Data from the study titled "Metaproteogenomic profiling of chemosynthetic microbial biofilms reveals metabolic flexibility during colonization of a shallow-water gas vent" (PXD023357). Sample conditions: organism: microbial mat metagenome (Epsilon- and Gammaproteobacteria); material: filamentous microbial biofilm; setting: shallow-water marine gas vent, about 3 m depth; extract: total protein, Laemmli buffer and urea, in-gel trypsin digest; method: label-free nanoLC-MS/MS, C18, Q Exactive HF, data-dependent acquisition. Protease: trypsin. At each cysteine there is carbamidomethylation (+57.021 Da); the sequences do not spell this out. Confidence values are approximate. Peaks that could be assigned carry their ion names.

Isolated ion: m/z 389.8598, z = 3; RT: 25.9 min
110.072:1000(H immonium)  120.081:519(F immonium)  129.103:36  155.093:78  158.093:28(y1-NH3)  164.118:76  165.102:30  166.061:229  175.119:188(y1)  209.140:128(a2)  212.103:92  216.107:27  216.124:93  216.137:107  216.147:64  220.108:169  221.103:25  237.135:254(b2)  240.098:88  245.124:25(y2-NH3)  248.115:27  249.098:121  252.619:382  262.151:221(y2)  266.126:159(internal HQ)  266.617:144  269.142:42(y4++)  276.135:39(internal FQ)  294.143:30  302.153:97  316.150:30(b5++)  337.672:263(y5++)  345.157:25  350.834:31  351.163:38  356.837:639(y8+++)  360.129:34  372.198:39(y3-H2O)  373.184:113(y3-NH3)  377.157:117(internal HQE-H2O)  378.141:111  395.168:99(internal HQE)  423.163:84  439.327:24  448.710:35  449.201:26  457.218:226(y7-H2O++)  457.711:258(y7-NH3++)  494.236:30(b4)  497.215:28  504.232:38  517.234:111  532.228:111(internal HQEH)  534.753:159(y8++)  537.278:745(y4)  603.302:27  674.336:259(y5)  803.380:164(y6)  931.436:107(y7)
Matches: {"VHQEHFQSR": 0.99}
Mods: none
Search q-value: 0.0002
Observed mass: 1166.558 Da
Residues whose order the peaks leave open: F6-Q7